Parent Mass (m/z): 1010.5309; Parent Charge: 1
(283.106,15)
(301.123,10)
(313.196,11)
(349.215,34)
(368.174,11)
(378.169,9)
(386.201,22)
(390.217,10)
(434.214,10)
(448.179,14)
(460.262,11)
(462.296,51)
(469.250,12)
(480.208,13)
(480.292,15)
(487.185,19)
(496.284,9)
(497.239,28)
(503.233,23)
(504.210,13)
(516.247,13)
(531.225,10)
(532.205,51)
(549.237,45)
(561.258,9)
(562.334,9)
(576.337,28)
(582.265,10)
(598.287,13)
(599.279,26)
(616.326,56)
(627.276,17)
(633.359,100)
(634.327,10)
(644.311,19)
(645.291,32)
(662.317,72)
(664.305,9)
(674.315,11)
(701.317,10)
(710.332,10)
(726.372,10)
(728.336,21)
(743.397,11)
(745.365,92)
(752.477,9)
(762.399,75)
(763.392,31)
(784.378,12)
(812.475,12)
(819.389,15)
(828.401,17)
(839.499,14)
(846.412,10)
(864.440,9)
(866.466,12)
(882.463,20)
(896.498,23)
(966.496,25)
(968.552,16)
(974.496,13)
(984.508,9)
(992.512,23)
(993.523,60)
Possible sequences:
  TFEGNLTTK (99%)
Modifications: none | Molecular formula: C44H71N11O16 | Theoretical neutral mass: 1009.5080 Da | Bonds covered: 6 of 8 | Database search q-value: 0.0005 | Order not fixed by the main ion series: T1-F2
Fragment ions:
(283.106,15) (?)
(301.123,10) (?)
(313.196,11) (?)
(349.215,34) (y3)
(368.174,11) (?)
(378.169,9) (b3)
(386.201,22) (internal-GNLT)
(390.217,10) (?)
(434.214,10) (?)
(448.179,14) (internal-FEGN)
(460.262,11) (?)
(462.296,51) (y4)
(469.250,12) (?)
(480.208,13) (?)
(480.292,15) (?)
(487.185,19) (?)
(496.284,9) (?)
(497.239,28) (?)
(503.233,23) (?)
(504.210,13) (?)
(516.247,13) (?)
(531.225,10) (b5-H2O)
(532.205,51) (b5-NH3)
(549.237,45) (b5)
(561.258,9) (?)
(562.334,9) (?)
(576.337,28) (y5)
(582.265,10) (?)
(598.287,13) (?)
(599.279,26) (?)
(616.326,56) (y6-NH3)
(627.276,17) (?)
(633.359,100) (y6)
(634.327,10) (a6)
(644.311,19) (b6-H2O)
(645.291,32) (b6-NH3)
(662.317,72) (b6)
(664.305,9) (?)
(674.315,11) (?)
(701.317,10) (?)
(710.332,10) (?)
(726.372,10) (?)
(728.336,21) (?)
(743.397,11) (?)
(745.365,92) (b7-H2O)
(752.477,9) (?)
(762.399,75) (y7)
(763.392,31) (y7 isotope)
(784.378,12) (?)
(812.475,12) (?)
(819.389,15) (?)
(828.401,17) (?)
(839.499,14) (?)
(846.412,10) (b8-H2O)
(864.440,9) (b8)
(866.466,12) (?)
(882.463,20) (?)
(896.498,23) (?)
(966.496,25) (?)
(968.552,16) (?)
(974.496,13) (?)
(984.508,9) (?)
(992.512,23) (parent-H2O)
(993.523,60) (parent-NH3)

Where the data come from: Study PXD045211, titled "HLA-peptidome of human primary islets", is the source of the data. In terms of species, the sample is from Homo sapiens. Sample conditions: material: pancreatic islets; clinical group: non-diabetic donor; treatment: none (untreated); extract: HLA class I-bound peptides (W6/32 immunoprecipitation). There was no protease digestion in this experiment. The mass spectrometer used for acquisition was timsTOF SCP.